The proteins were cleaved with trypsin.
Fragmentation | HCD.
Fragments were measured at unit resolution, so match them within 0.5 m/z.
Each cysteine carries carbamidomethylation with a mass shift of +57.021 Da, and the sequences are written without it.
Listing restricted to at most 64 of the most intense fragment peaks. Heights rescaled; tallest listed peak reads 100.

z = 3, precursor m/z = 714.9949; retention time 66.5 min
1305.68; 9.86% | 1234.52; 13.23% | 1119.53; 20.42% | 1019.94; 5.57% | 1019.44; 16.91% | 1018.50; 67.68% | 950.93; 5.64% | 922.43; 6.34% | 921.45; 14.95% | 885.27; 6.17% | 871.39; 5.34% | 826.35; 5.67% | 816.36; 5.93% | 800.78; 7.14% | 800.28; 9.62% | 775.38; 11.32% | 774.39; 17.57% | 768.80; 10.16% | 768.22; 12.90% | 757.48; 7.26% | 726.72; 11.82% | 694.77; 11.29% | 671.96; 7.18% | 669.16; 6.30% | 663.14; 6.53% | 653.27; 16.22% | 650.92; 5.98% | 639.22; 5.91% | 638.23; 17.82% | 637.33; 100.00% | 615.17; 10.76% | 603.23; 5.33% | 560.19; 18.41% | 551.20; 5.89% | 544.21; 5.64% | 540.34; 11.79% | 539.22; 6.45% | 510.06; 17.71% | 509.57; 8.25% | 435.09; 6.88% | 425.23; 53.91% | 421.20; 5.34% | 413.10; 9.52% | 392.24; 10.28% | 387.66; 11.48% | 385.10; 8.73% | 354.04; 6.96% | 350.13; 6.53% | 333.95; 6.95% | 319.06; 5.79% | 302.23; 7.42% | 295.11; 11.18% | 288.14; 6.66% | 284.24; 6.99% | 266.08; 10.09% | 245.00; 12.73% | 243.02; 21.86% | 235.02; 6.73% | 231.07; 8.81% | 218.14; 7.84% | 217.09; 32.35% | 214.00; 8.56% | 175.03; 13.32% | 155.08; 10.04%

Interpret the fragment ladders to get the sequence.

The precursor has m/z 714.9949 and charge 3+, which gives a neutral mass of 2141.963 Da.

Start at 19.018 (water plus a proton) and follow the y series from the C-terminus:
y1 175.03: +156.01 = R
y2 288.14: +113.11 = L/I
y3 425.23: +137.09 = H
y4 540.34: +115.11 = D
y5 637.33: +96.99 = P
y6 774.39: +137.06 = H
y7 921.45: +147.06 = F
y8 1018.50: +97.05 = P
y9 1119.53: +101.03 = T
y10 1234.52: +114.99 = D
y11 1305.68: +71.16 = A
Difference between MH+ and the last y ion: 837.29 = a gap, not read here

Starting from a proton (1.007), the b series reads from the N-terminus:
b2 243.02: +242.01 = a gap that fits E + L/I, or K/Q + N (order open)
b? 544.21: +301.19 = a gap that fits D + W (order open)

Between the cleavages of b 544.21 and y 1305.68, by the precursor mass: 294.09 = a gap that fits F + F, or F + M(+15.99), or M + Y, or M(+15.99) + M(+15.99) (order open)

Putting the steps together: [242.01 Da][301.19 Da][294.09 Da]ADTPFHPDHLR. This is not a full sequence. Leu and Ile weigh the same, so both are written L.

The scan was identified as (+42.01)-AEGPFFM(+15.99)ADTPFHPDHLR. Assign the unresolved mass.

(+42.01)-AE weighs 242.090, for the gap of 242.01.
GPF weighs 301.143, for the gap of 301.19.
FM(+15.99) weighs 294.104, for the gap of 294.09.
The peptide's calculated mass is 2141.963 Da.

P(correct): 99%
Peak assignments: y1 175.03 | y2 288.14 | y3 425.23 | y4 540.34 | y5 637.33 | y5²⁺ 319.06 | y6 774.39 | y6²⁺ 387.66 | y7 921.45 | y8 1018.50 | y9 1119.53 | y9²⁺ 560.19 | y10 1234.52 | y11 1305.68 | y11²⁺ 653.27 | y12²⁺ 726.72 | y13²⁺ 800.28 | y16²⁺ 950.93 | b2 243.02 | b5 544.21 | y5 iso1 638.23 | y6 iso1 775.38 | y8 iso1 1019.44